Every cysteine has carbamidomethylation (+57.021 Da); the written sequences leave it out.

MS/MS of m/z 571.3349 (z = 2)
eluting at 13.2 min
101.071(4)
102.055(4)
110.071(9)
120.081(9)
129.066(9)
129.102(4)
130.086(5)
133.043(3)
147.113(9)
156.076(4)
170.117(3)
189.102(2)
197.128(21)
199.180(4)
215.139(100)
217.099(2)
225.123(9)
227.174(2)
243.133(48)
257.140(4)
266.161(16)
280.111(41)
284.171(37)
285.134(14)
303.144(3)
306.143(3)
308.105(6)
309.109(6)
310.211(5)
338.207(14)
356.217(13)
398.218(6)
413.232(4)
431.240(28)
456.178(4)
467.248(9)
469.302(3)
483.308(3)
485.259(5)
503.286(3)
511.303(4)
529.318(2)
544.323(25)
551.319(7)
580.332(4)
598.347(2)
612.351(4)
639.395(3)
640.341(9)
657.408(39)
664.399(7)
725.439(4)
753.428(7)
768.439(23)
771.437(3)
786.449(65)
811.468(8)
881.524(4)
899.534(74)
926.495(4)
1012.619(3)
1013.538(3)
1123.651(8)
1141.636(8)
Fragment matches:
y1: 147.113
y2: 284.171
y3: 431.240
y4: 544.323
y5: 657.408
y6: 786.449
y7: 899.534
y8: 1012.619
b2: 243.133
b3: 356.217
b4: 485.259
b5: 598.347
y1-H2O: 129.102
y1-NH3: 130.086
y2-H2O: 266.161
y3-H2O: 413.232
y6-H2O: 768.439
y7-H2O: 881.524
b2-H2O: 225.123
b3-H2O: 338.207
b4-H2O: 467.248
b5-H2O: 580.332
a1: 102.055
a2: 215.139
internal II-CO: 199.180
internal II: 227.174
internal FH-CO: 257.140
internal FH: 285.134
internal LFH: 398.218
internal IIEL: 469.302
internal ELLF: 503.286
internal LLFH: 511.303
immonium H: 110.071
immonium F: 120.081
Match: EIIELLFHK, confident, 99%
Formula: C55H88N12O14; Precursor mass error: +0.8 ppm; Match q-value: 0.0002; Neutral mass: 1140.655 Da

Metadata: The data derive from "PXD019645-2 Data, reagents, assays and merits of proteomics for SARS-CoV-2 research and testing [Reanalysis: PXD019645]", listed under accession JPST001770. The protease used was trypsin. Note that the instrument was Orbitrap Fusion Lumos.